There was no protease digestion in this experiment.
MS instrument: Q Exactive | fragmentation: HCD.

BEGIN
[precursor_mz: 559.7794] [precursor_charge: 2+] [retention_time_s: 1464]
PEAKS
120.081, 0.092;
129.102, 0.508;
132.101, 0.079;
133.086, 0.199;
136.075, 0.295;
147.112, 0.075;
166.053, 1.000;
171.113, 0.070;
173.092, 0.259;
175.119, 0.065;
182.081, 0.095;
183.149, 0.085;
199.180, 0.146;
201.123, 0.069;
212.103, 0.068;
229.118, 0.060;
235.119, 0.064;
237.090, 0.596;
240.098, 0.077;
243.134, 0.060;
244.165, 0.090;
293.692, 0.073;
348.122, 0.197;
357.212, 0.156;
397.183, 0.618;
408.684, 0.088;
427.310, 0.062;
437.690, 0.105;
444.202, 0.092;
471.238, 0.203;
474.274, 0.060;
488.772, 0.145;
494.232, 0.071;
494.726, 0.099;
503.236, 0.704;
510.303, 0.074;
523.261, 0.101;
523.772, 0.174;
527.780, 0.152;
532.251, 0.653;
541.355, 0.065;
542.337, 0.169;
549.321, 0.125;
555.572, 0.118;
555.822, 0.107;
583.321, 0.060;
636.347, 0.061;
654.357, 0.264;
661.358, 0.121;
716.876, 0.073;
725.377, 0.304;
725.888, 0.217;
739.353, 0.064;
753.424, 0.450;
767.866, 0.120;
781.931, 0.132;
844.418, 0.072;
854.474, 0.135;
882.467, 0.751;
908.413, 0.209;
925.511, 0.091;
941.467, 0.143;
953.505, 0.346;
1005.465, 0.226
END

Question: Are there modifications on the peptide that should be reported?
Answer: Yes, modified as follows: oxidation on M10.

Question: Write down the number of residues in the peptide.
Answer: Length: 10 residues.

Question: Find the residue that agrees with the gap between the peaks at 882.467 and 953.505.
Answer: Taking the difference yields 71.038, in agreement with alanine (A), residue mass 71.037.

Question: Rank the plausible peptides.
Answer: SPRELAVEAM[Oxidation]
Certainty: confident

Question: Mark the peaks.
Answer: [(166.053, "y1"), (237.090, "y2"), (583.321, "b5"), (654.357, "b6"), (753.424, "b7"), (882.467, "b8"), (953.505, "b9"), (173.092, "y2-CH4SO"), (348.122, "y3-H2O"), (636.347, "b6-H2O"), (854.474, "a8"), (925.511, "a9"), (527.780, "prec-CH4SO++")]

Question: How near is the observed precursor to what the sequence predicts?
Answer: Error +0.4 ppm vs. calculated m/z 559.7792.

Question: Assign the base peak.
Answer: The peak at m/z 166.053 comes from y1, that is, the last residue (M), charge 1+.

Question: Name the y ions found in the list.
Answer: y1 and y2.